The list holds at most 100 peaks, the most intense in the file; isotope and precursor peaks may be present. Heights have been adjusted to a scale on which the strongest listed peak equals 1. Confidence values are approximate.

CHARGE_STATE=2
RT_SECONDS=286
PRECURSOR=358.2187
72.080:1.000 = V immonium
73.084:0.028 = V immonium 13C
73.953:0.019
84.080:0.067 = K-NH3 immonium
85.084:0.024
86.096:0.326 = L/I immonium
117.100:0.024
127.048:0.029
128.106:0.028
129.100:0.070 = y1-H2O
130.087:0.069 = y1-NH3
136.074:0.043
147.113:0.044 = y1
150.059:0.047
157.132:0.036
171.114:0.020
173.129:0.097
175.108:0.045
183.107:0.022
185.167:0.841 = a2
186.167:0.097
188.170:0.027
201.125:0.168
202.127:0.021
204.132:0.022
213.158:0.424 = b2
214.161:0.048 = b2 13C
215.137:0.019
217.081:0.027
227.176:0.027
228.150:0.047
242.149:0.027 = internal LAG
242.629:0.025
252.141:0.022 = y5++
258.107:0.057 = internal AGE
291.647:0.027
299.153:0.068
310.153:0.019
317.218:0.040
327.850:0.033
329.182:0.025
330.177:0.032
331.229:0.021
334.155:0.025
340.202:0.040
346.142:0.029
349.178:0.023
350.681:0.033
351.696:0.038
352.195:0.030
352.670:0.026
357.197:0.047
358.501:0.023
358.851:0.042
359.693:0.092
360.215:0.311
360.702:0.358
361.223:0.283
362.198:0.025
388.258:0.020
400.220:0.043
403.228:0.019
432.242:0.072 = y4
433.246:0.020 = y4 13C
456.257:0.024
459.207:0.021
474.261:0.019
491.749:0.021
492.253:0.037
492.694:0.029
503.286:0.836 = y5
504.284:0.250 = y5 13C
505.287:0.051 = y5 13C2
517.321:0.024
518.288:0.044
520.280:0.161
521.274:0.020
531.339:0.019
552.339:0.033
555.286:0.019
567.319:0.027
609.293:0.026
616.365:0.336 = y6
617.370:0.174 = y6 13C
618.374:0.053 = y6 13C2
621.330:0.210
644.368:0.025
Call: VLAGEVK (weak, 50%); else VLIGEGK (very weak, 5%)
Measured neutral mass: 714.423 Da

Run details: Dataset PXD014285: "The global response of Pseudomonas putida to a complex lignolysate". The sample was obtained from Pseudomonas putida KT2440. The sample: strain: KT2440; material: cell pellet; time: 10 hours. Digested with trypsin. Acquisition was done on 6550 iFunnel Q-TOF LC/MS.